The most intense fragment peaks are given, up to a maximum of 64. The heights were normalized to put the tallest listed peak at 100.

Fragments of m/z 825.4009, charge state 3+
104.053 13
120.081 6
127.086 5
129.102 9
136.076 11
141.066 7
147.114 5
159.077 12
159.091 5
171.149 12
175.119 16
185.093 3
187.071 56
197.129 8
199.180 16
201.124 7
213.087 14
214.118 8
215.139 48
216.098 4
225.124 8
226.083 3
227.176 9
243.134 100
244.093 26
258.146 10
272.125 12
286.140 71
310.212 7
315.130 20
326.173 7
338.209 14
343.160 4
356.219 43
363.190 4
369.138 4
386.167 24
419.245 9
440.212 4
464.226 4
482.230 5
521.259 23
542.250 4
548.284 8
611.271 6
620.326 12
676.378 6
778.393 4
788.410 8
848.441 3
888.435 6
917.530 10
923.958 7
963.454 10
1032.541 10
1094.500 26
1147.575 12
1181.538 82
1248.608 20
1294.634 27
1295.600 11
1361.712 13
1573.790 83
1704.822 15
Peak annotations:
mz,ion
175.119,y1+
419.245,y3+
548.284,y4+
676.378,y5+
917.530,y7+
1032.541,y8+
1147.575,y9+
1248.608,y10+
1361.712,y11+
1573.790,y13+
1704.822,y14+
888.435,y15++
923.958,y16++
187.071,b2+
286.140,b3+
778.393,y13-H2O++
482.230,b5-NH3+
611.271,b6-NH3+
159.077,a2+
258.146,a3+
272.125,internal-EAA
315.130,internal-NEA
326.173,internal-PDL
343.160,internal-VNE
386.167,internal-NEAA
104.053,imm. M
Shortlist: {"GEVVNEAAMPDLTDDQLKELMR": 0.99}
Mods: none; Formula: C103H172N28O38S2; Intensity explained: 43%; Cleavages seen: 15 of 21; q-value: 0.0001; Source protein: Pyruvate dehydrogenase E1 component subunit alpha (pdhA, P21881); Location: 33-54; Protein's organism: Bacillus subtilis; Order not fixed by the main ion series: G1-E2, V4-E6, P10-D11, Q16-L17, L20-M21

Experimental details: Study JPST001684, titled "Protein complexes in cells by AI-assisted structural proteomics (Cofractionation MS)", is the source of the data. Sample from Bacillus subtilis subsp. subtilis str. 168. The peptides come from proteins digested with trypsin. These spectra were measured on Q Exactive.